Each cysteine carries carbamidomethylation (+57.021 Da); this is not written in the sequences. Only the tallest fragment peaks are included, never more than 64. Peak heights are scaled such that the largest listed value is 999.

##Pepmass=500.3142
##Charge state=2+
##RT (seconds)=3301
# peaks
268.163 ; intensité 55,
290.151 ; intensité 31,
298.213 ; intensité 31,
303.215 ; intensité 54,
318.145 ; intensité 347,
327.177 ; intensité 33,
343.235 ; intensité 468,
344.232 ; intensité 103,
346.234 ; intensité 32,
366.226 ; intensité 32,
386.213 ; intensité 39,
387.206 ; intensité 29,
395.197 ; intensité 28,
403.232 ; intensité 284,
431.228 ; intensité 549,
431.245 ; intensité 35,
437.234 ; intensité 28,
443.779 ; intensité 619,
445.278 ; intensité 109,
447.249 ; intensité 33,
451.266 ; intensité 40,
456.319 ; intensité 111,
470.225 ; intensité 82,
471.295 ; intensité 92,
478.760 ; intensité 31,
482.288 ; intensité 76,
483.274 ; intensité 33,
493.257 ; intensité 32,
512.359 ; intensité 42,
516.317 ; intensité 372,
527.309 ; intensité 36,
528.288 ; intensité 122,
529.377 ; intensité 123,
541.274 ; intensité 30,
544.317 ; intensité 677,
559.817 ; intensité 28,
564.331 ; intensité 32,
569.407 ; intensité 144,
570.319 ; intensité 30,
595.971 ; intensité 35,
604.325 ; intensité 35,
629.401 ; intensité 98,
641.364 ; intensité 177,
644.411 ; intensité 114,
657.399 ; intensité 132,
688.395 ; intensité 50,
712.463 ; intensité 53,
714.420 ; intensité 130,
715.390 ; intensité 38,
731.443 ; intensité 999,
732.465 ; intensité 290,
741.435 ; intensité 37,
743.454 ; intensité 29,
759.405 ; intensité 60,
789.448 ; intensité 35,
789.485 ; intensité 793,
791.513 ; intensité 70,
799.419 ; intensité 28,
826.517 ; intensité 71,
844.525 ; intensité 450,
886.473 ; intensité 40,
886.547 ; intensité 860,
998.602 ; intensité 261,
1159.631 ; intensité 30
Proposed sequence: LPGYLIPVK
Certainty: 0.99
PTMs: none; Calculated monoisotopic mass: 998.6165 Da; Error: -2.6 ppm; Intensity explained: 57%; Cleavages seen: 6 of 8; Neutral mass: 998.614 Da; Order not shown by the fragments: P7-K9
Fragment annotation: 268.163 [b3]; 318.145 [PGY internal]; 343.235 [y3]; 431.228 [b4]; 443.779 [y8++]; 456.319 [y4]; 516.317 [a5]; 544.317 [b5]; 569.407 [y5]; 629.401 [a6]; 641.364 [PGYLIP internal]; 657.399 [b6]; 732.465 [y6]; 789.485 [y7]; 886.547 [y8]

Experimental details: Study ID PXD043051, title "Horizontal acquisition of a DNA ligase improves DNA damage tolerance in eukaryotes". The sample was obtained from Adineta vaga. Recorded for this sample: material: whole animal soluble protein extract. For digestion, trypsin was used. Tandem mass spectra were obtained on timsTOF Pro.